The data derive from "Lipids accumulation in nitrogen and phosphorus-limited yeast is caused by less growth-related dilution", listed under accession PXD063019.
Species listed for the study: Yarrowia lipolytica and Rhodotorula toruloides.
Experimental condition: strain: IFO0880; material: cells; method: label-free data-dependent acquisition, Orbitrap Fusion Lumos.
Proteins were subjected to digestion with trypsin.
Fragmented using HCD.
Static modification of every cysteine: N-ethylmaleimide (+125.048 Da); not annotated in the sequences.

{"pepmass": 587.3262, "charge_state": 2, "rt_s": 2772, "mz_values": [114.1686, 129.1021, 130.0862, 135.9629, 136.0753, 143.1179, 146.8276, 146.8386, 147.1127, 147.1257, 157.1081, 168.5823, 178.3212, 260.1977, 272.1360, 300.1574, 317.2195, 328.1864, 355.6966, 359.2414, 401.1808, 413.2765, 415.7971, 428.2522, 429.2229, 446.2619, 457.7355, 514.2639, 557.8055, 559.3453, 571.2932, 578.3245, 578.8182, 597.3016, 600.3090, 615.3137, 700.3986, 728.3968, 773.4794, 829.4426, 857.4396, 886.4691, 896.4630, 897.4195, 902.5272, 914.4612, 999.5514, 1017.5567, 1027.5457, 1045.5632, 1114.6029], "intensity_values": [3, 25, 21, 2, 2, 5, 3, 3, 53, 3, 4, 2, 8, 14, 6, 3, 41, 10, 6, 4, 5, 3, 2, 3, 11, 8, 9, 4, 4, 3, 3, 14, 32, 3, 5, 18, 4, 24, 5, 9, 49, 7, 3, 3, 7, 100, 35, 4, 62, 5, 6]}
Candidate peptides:
  RDELTLEGIK (confidence 0.95)
Elemental formula: C50H88N14O18; Precursor mass error: -1.9 ppm; Explained intensity: 87%; Bonds covered: 9 of 9; Observed mass: 1172.638 Da
Fragment assignments: y1-H2O = 129.10 | y1-NH3 = 130.09 | y1 = 147.11 | y2 = 260.20 | b2 = 272.14 | int(LEG) = 300.16 | y3 = 317.22 | b6-H2O^2 = 355.70 | b3 = 401.18 | y4-H2O = 428.25 | b7^2 = 429.22 | y4 = 446.26 | b8^2 = 457.74 | b4 = 514.26 | y5 = 559.35 | precursor-H2O^2 = 578.32 | precursor-NH3^2 = 578.82 | b5-H2O = 597.30 | b5 = 615.31 | a6 = 700.40 | b6 = 728.40 | y7 = 773.48 | a7 = 829.44 | b7 = 857.44 | a8 = 886.47 | y8 = 902.53 | b8 = 914.46 | a9 = 999.55 | y9 = 1017.56 | b9 = 1027.55